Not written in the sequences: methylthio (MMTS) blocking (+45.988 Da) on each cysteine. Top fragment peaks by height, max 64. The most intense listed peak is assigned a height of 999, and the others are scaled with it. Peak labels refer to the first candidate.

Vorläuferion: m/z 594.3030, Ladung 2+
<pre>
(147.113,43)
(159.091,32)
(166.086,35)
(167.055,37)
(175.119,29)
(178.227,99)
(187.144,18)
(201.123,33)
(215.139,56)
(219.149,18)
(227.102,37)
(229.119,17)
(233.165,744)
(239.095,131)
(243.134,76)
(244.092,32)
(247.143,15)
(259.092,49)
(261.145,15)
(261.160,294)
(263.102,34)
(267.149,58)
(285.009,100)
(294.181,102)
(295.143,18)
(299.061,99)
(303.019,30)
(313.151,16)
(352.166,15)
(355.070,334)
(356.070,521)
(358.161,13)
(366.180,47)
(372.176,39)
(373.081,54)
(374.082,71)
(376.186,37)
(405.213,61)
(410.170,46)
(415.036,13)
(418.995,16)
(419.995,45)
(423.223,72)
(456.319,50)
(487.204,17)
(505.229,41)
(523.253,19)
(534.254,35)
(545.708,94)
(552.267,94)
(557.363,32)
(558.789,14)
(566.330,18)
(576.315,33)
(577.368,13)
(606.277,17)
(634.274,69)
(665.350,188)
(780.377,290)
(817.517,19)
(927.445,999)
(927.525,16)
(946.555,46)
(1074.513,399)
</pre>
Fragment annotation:
y1+ +K: 147.113
y2+ +F: 294.181
y3+ +E: 423.223
y4+ +E: 552.267
y5+ +I: 665.350
y6+ +D: 780.377
y7+ +F: 927.445
y8+ +F: 1074.513
b2+ +IF: 261.160
b4+ +FD: 523.253
y3-H2O+: 405.213
y4-H2O+: 534.254
a2+: 233.165
internal DI-CO: 201.123
internal IE-CO: 215.139
internal DI: 229.119
internal IE: 243.134
internal EE: 259.092
internal FD: 263.102
internal FF-CO: 267.149
internal FF: 295.143
internal DIE: 358.161
internal IEE: 372.176
internal FDI: 376.186
internal FFD: 410.170
internal DIEE: 487.204
internal FDIE: 505.229
Likeliest peptide: IFFDIEEFK
Conf.: 99%
PTMs: none
Chemical formula: C59H82N10O16
Matched intensity: 63%
Cleavages seen: 8 of 8
Precursor neutral mass: 1186.591 Da
Residues whose order the peaks leave open: none

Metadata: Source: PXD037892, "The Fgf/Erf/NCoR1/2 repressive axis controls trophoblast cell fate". Sample from Mus musculus. Experimental condition: strain: TSGFP trophoblast stem cell line; material: trophoblast stem cells; genotype: Tbl1x-3xFlag overexpression; treatment: PD0325901; dose: 3 µM; extract: anti-FLAG co-immunoprecipitation of nuclear extract, on-bead digest; method: Orbitrap Fusion Lumos. The digesting enzyme was trypsin. Tandem mass spectra were obtained by HCD.